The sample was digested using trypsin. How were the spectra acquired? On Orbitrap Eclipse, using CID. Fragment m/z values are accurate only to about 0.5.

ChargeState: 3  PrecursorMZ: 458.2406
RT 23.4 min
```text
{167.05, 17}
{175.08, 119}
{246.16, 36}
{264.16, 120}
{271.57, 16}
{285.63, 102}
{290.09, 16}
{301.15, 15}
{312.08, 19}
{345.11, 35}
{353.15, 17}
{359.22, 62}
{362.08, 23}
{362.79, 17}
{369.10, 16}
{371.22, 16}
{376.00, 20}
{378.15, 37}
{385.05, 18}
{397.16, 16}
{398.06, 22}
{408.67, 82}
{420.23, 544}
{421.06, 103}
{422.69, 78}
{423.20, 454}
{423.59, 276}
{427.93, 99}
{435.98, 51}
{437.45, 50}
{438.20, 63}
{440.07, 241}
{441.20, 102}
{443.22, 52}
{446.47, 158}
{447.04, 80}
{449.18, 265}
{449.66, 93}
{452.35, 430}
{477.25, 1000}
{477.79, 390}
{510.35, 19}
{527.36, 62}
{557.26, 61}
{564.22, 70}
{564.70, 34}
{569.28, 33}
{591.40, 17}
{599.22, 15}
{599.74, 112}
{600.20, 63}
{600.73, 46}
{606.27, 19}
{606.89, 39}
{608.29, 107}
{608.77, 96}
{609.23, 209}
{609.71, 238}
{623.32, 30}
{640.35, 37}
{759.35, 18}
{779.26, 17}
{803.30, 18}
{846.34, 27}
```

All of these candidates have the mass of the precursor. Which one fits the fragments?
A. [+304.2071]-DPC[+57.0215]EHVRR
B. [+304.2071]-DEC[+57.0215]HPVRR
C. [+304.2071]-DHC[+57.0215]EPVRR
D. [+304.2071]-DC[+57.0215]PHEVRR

Chosen: C ([+304.2071]-DHC[+57.0215]EPVRR). Ion types: b and y; matched: 4 for A, 8 for B, 11 for C and 5 for D.

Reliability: 0.95
Identified fragments: 175.08 -> y1+, 264.16 -> y4++, 359.22 -> b3++, 408.67 -> y6++, 420.23 -> b1+, 421.06 -> b1+ M+1, 423.59 -> b4++, 452.35 -> precursor-H2O+++, 477.25 -> y7++, 527.36 -> y4+, 557.26 -> b2+, 599.74 -> b7++, 846.34 -> b4+